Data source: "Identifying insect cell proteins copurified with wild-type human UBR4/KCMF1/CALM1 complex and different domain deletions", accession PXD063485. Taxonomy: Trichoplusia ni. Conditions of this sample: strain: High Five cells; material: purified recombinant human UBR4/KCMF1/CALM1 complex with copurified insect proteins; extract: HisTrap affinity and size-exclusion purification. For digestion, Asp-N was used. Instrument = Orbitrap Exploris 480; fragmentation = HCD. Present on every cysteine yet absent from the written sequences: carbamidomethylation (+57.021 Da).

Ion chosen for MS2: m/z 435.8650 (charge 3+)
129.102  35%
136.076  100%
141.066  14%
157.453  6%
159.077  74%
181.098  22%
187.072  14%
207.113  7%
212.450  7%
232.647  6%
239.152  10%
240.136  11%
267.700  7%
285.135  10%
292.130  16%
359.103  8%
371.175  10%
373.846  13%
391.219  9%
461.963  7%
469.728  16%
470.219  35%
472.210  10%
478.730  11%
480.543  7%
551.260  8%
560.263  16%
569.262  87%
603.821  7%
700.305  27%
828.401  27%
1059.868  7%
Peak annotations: 472.21 [y_3 +HRC], 569.26 [y_4 +P], 285.14 [y_4^2], 700.31 [y_5 +M], 828.40 [y_6 +K], 478.73 [y_7^2 +Q], 560.26 [y_8^2 +Y], 373.85 [y_8^3], 187.07 [b_2 +DA], 470.22 [y_7-NH3^2], 159.08 [a_2], 292.13 [internal YQ], 391.22 [internal PHR], 136.08 [imm Y]
Rank 1: DAYQKMPHRC (confidence 99%)
Mods: only the fixed ones
Elemental formula: C54H84N18O16S2
Calculated mass: 1304.5754 Da
Precursor mass error: -1.7 ppm
Bonds covered: 6 of 9
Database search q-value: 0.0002
Residues whose order the peaks leave open: D1-A2, H8-C10